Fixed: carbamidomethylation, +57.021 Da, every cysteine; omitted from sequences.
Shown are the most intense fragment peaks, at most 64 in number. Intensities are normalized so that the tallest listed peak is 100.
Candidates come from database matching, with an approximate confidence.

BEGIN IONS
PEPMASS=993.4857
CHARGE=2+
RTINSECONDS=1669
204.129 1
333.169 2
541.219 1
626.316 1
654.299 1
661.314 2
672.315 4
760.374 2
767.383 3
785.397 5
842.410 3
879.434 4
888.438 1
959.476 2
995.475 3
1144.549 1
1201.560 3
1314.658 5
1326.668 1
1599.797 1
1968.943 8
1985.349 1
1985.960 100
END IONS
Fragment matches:
parent+	1985.960
b8+	785.397
y13+	1314.658
b7+	672.315
y18++	879.434
b9+	842.410
b8-H2O+	767.383
y12+	1201.560
y7+	760.374
y3+	333.169
y9+	959.476
y6+	661.314
b7-H2O+	654.299
y16+	1599.797
y8+	888.438
b6-H2O+	541.219
y11+	1144.549
y2+	204.129
First choice: EVGTDGILGGQAQVDNVEGK
ID confidence: high
Other contenders: none
Monoisotopic mass: 1984.9702 Da
Intensity explained: 91%
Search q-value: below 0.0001
Organism: Periconia digitata
Residues the ladder does not order: E1-V2, G3-T4, D5-I7, G10-Q11, D15-V17, G19-K20

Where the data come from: The origin of the sample is Periconia digitata. Recorded for this sample: strain: Y3 (CNCM I-4278); material: mycelium. Digestion was done with trypsin. Mass spectrometer: timsTOF Pro.